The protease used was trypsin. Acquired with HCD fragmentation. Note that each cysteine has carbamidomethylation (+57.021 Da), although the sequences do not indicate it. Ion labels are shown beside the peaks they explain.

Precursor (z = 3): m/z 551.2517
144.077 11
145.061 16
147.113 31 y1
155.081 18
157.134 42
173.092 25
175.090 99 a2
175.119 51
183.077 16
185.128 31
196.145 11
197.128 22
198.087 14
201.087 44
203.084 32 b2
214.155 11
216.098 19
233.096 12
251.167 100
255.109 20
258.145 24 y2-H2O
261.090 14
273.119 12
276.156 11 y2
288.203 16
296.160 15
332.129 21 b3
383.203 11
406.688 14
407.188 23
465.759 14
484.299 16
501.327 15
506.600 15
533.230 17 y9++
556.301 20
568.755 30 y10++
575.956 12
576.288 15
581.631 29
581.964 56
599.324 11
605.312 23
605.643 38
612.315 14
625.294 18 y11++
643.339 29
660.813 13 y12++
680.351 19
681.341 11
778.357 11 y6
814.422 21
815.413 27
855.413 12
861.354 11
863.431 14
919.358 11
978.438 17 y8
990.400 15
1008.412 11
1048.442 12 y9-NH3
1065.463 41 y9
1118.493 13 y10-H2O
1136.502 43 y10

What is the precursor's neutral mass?
It is 1650.733 Da, since (m/z − 1.00728) × 3 gives that value.

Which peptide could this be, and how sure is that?
AMEALASAERGCEEK, 99%

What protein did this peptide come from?
Ribosome-binding protein 1 (RRBP1, F7D6P8), residues 1048 to 1062.

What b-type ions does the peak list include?
b2 and b3.